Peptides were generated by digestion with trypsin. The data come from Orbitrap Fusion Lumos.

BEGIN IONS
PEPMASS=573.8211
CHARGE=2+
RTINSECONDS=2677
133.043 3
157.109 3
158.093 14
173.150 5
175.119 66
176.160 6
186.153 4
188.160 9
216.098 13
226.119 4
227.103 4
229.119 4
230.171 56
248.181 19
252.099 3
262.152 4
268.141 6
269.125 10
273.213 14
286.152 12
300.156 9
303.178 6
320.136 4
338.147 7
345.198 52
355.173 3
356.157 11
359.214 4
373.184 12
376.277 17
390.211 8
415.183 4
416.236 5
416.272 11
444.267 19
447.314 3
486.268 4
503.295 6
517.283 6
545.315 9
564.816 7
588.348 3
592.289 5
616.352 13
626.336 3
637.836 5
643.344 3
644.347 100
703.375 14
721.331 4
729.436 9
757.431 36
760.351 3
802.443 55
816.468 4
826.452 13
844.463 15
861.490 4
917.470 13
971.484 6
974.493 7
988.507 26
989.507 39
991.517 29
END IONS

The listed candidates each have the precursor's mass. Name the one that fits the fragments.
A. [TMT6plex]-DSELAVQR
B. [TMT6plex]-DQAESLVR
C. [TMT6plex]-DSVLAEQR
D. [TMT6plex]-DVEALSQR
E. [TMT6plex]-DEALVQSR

[TMT6plex]-DVEALSQR, labeled D.

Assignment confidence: secure
Peak annotations:
157.109	y1-H2O
158.093	y1-NH3
175.119	y1
216.098	SQ internal
229.119	VE internal
230.171	cleaved tag
286.152	y2-NH3
300.156	VEA internal
303.178	y2
345.198	b1
373.184	y3-NH3
390.211	y3
416.272	a2
444.267	b2
486.268	y4-NH3
503.295	y4
545.315	a3
564.816	precursor-H2O++
616.352	a4
626.336	b4-H2O
644.347	b4
703.375	y6
729.436	a5
757.431	b5
802.443	y7
816.468	a6
826.452	b6-H2O
844.463	b6